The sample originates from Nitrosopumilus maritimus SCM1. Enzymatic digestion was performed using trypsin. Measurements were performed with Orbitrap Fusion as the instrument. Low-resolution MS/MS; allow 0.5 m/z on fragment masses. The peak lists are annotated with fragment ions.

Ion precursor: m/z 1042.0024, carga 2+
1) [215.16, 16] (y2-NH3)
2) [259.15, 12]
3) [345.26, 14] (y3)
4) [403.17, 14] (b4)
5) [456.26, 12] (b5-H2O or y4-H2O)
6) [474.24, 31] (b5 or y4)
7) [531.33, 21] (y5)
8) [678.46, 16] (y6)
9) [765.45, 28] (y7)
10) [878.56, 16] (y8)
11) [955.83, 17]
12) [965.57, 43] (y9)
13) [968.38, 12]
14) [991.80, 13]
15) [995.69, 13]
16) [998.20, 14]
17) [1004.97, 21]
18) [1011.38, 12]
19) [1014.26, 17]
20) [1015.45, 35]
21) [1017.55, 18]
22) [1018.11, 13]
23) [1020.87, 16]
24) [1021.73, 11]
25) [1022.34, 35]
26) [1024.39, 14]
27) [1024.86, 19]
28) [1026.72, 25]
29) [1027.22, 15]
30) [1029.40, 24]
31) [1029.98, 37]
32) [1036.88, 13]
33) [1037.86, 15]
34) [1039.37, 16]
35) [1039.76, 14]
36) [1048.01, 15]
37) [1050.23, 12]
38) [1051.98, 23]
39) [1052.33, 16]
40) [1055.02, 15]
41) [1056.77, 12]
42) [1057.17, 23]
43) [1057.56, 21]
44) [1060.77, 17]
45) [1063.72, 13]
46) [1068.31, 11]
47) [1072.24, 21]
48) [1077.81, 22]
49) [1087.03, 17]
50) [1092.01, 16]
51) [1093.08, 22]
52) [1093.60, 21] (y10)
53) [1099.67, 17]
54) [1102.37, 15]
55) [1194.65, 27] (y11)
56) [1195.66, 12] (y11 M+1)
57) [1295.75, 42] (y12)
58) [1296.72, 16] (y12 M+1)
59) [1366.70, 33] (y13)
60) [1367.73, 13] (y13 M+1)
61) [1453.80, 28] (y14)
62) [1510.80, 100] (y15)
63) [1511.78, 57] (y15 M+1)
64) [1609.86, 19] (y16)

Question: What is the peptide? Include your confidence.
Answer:
* ATDDAVGSATTQSLSFGELGR 99%

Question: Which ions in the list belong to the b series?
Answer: b4.